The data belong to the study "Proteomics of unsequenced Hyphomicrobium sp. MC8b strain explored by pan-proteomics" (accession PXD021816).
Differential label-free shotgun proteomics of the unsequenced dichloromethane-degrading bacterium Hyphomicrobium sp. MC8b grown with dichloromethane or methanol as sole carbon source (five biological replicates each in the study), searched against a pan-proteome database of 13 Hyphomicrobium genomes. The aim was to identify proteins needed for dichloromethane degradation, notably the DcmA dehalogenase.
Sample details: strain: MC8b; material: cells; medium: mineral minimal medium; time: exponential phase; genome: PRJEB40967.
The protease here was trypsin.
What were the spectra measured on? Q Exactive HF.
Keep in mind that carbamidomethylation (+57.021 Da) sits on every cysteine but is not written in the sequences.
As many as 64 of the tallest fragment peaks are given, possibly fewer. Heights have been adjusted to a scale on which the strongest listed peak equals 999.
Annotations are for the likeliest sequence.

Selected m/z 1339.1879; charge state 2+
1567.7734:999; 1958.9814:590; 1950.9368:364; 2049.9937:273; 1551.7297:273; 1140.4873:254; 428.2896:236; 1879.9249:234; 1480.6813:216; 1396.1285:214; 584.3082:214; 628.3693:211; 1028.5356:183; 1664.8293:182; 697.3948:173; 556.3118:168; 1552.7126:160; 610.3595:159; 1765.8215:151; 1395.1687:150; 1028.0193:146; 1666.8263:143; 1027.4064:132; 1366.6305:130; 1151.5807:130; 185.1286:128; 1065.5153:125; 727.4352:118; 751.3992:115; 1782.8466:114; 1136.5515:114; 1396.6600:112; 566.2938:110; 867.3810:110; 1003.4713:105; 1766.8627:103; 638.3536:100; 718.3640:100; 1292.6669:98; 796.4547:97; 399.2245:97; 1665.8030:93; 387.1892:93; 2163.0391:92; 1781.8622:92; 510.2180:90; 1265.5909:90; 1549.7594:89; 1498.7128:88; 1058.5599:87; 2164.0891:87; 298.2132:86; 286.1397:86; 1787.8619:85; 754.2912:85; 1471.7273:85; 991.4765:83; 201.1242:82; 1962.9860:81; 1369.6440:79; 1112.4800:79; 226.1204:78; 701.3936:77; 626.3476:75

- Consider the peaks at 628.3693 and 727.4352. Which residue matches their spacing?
  The two peaks differ by 99.0659; this matches valine (V), residue mass 99.0684.

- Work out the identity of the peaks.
  y7 (718.3640); y10 (1065.5153); y11 (1136.5515); y12 (1265.5909); y13 (1366.6305); y14 (1480.6813); y15 (1551.7297); y16 (1664.8293); y17 (1765.8215); y18 (1879.9249); y19 (1950.9368); y20 (2049.9937); b2 (201.1242); b4 (387.1892); b6 (628.3693); b7 (727.4352); b6-18 (610.3595)

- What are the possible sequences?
    SIGEKIVANTLANTEAAFEAAQAMAR 99%

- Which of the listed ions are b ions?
  b2, b4, b6 and b7.